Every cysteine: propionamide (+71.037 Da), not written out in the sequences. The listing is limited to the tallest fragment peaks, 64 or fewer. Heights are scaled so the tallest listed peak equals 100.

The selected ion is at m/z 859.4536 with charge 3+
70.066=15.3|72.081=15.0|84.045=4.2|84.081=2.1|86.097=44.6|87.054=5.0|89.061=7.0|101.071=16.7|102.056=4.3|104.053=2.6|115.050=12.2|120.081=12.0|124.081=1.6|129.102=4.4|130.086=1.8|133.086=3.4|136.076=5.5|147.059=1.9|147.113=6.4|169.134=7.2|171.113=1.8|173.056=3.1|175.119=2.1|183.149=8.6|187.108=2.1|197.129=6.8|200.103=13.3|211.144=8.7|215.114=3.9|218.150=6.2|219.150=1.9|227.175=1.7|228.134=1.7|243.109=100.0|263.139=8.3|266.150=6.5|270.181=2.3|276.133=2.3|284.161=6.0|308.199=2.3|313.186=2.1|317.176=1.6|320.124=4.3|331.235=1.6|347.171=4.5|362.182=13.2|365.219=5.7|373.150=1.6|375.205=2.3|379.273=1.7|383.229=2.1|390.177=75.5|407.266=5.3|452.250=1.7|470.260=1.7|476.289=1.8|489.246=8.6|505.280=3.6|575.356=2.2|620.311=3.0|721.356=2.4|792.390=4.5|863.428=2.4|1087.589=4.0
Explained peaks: 147.113 y1; 218.150 y2; 331.235 y3; 505.280 y4; 620.311 y5; 721.356 y6; 792.390 y7; 863.428 y8; 115.050 b1; 243.109 b2; 390.177 b3; 489.246 b4; 129.102 y1-H2O; 130.086 y1-NH3; 373.150 b3-NH3; 87.054 a1; 215.114 a2; 362.182 a3; 169.134 int VP-CO; 171.113 int AV; 183.149 int PL-CO; 187.108 int VS; 197.129 int VP; 211.144 int PL; 266.150 int PVS-H2O; 276.133 int QF; 284.161 int PVS; 308.199 int PLP; 313.186 int AVAA; 375.205 int QFV; 383.229 int PVSV; 407.266 int VPLP; 470.260 int PVSVS; 70.066 P immonium; 72.081 V immonium; 84.045 E-H2O immonium; 84.081 K-NH3 immonium; 86.097 L/I immonium; 101.071 Q immonium; 102.056 E immonium; 120.081 F immonium
Top hit: (carb)-AQFVPLPVSVSVEFAVAATDCIAK
Estimated probability: 90%
Matched intensity: 84% | Backbone bonds with an ion: 12 of 23 | From protein: Alpha-2-HS-glycoprotein (AHSG, P12763) | Protein positions: 188-211

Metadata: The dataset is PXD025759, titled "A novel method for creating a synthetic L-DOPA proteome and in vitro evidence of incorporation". Sample source (organism): Homo sapiens. Sample details: strain: SH-SY5Y; material: cell lysate tryptic digest (pooled, untreated cells); treatment: none (unconverted control digest); dose: none. Digest: trypsin. MS/MS acquired on Q Exactive.